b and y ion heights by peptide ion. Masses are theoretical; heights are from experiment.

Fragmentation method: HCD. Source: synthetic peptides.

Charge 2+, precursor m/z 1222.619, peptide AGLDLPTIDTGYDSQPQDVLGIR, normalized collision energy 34
129.066	8.6 (b2)
175.119	54.0 (y1)
242.150	26.7 (b3)
345.224	20.0 (y3)
357.177	83.6 (b4)
458.309	13.8 (y4)
470.261	11.1 (b5)
557.377	94.3 (y5)
672.404	20.0 (y6)
897.515	100.0 (y8)
1112.606	83.9 (y10)
1227.633	27.7 (y11)
1390.696	12.4 (y12)
1447.718	27.5 (y13)
1548.765	47.0 (y14)
1663.792	31.5 (y15)
1776.876	15.3 (y16)
1974.977	21.4 (y18)

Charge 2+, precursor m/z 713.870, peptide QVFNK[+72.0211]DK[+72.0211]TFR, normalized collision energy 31
175.119	100.0 (y1)
228.134	34.2 (b2)
322.187	27.7 (y2)
375.203	2.2 (b3)
423.235	18.4 (y3)
469.751	1.4 (y6++)
526.772	5.1 (y7++)
553.280	7.7 (b8++)
600.306	8.5 (y8++)
623.351	27.6 (y4)
626.814	6.7 (b9++)
689.362	1.8 (b5)
738.378	53.2 (y5)
938.494	33.5 (y6)
1052.537	40.3 (y7)
1199.605	68.5 (y8)
1252.621	3.4 (b9)
1298.674	2.2 (y9)

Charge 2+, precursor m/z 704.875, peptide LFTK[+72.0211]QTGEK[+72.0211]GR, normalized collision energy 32
175.119	100.0 (y1)
232.140	12.1 (y2)
261.160	25.0 (b2)
362.207	7.0 (b3)
396.219	0.6 (b6++)
432.257	13.9 (y3)
489.251	91.8 (b8++)
524.275	5.7 (y8++)
561.299	7.4 (y4)
562.324	5.5 (b4)
574.799	9.2 (y9++)
618.321	26.0 (y5)
719.368	42.4 (y6)
791.430	0.3 (b6)
847.427	41.4 (y7)
848.451	13.6 (b7)
977.494	0.4 (b8)
1047.543	22.1 (y8)
1148.591	22.7 (y9)
1295.659	1.1 (y10)

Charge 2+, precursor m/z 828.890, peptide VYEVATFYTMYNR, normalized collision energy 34
175.119	45.4 (y1)
263.139	74.2 (b2)
289.162	6.2 (y2)
392.182	64.2 (b3)
452.225	11.3 (y3)
491.250	2.9 (b4)
583.266	12.4 (y4)
684.313	30.5 (y5)
697.824	2.3 (y11++)
847.377	59.0 (y6)
994.445	51.2 (y7)
1095.493	80.9 (y8)
1166.530	100.0 (y9)
1265.598	50.6 (y10)
1394.641	45.5 (y11)
1557.704	4.2 (y12)

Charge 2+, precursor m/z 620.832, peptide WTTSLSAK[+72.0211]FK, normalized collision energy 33
147.113	19.6 (y1)
288.134	18.3 (b2)
294.181	24.9 (y2)
494.297	31.0 (y3)
565.334	22.8 (y4)
652.366	61.6 (y5)
765.451	28.9 (y6)
852.483	49.9 (y7)
953.530	100.0 (y8)
1054.578	43.4 (y9)
1094.552	3.1 (b9)

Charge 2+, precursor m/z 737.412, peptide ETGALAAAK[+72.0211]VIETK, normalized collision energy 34
147.113	13.8 (y1)
231.098	8.3 (b2)
248.160	23.2 (y2)
288.119	19.6 (b3)
359.156	22.1 (b4)
377.203	18.8 (y3)
466.277	2.5 (y8++)
472.240	5.8 (b5)
490.287	35.4 (y4)
543.277	7.8 (b6)
589.356	22.0 (y5)
614.314	2.4 (b7)
789.472	21.9 (y6)
860.509	46.8 (y7)
885.468	2.2 (b9)
931.546	81.1 (y8)
1002.583	100.0 (y9)
1115.667	38.7 (y10)
1186.704	5.6 (y11)
1243.726	13.2 (y12)

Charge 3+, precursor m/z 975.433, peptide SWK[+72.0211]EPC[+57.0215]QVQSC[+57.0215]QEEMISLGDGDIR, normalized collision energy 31
175.119	100.0 (y1)
274.119	7.0 (b2)
288.203	77.2 (y2)
350.669	0.8 (b5++)
373.196	6.0 (y7++)
460.251	27.4 (y4)
474.235	58.7 (b3)
494.713	6.3 (b7++)
575.278	17.9 (y5)
603.277	43.9 (b4)
632.300	70.4 (y6)
745.384	27.4 (y7)
832.416	96.2 (y8)
860.359	4.4 (b13++)
860.361	4.4 (b6)
945.500	39.4 (y9)
1076.541	18.8 (y10)
1087.488	3.1 (b8)
1090.458	2.3 (b17++)
1205.583	22.2 (y11)
1215.546	0.8 (b9)
1334.626	3.9 (y12)
1462.684	0.9 (y13)
1590.667	1.0 (b12)